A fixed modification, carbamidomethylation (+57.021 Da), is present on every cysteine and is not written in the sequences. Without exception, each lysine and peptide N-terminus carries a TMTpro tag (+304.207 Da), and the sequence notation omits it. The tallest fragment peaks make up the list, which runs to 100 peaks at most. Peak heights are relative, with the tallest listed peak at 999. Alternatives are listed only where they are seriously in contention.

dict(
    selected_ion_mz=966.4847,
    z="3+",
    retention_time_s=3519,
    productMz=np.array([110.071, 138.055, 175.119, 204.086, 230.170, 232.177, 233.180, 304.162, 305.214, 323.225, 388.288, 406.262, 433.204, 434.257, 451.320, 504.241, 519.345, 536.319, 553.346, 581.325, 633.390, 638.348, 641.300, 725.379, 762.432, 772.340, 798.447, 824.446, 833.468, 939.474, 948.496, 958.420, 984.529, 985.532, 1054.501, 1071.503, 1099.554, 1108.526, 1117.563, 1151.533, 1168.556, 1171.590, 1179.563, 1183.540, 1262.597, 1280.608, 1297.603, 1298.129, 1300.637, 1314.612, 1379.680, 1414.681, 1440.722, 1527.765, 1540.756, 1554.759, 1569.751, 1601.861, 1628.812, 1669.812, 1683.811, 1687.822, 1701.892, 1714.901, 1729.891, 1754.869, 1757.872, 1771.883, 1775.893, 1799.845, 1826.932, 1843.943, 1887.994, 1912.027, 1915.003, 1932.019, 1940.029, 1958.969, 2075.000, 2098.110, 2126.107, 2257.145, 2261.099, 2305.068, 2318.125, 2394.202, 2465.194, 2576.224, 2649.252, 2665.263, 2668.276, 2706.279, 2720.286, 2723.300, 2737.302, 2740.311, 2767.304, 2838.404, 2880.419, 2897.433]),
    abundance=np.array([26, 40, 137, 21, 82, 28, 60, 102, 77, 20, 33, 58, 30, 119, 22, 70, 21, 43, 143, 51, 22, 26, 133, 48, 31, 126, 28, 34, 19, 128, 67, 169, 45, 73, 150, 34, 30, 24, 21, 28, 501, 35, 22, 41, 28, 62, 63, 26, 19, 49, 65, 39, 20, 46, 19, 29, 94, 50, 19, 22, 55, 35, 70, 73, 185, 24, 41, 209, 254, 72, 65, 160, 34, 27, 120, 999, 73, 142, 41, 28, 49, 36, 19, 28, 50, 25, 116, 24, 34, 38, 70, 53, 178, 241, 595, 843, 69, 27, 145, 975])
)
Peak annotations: y1 = 175.12; y2 = 304.16; y3 = 433.20; y4 = 504.24; y5 = 641.30; y6 = 772.34; y7 = 958.42; y8 = 1071.50; y9 = 1168.56; y11 = 1714.90; y12 = 1843.94; y13 = 1958.97; b1 = 434.26; b2 = 581.33; b3 = 638.35; b4 = 725.38; b5 = 824.45; b6 = 939.47; b7 = 1054.50; b8 = 1183.54; b10 = 1729.89; b11 = 1826.93; b12 = 1940.03; b13 = 2126.11; b14 = 2257.15; b15 = 2394.20; y9-NH3 = 1151.53; b18-NH3 = 2706.28; a1 = 406.26; a10 = 1701.89; a12 = 1912.03; a13 = 2098.11; p = 2897.43; imm. H = 110.07; intact tag = 305.21
Interpretation: EFGSVDDENKPIWMHAEER
Confidence in the match: high
Calculated mass: 2896.4311 Da
Error: +0.4 ppm
Share of listed intensity explained: 41%
Likely co-fragmented peptide: TLNEADCATVPPAIR, charge 2, m/z 966.51; its peaks: b2 = 519.35; y5 = 553.35; b3 = 633.39; b4 = 762.43; b5 = 833.47; b6 = 948.50; y9 = 984.53; y10 = 1099.55; b7 = 1108.53; b8 = 1179.56; b9 = 1280.61; b10 = 1379.68

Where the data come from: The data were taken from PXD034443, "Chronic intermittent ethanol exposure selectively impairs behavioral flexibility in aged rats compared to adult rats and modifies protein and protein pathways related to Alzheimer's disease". Material from Rattus norvegicus was analysed. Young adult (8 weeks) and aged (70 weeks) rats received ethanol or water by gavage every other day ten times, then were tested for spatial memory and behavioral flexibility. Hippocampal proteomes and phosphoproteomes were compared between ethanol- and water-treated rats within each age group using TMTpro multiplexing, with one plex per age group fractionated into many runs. Sample details: material: hippocampus; time: aged (70 weeks old at start); tmt mix: ethanol gavage and water gavage rats; fraction: 18. Enzyme used for proteolysis: trypsin. These spectra were measured on Q Exactive HF.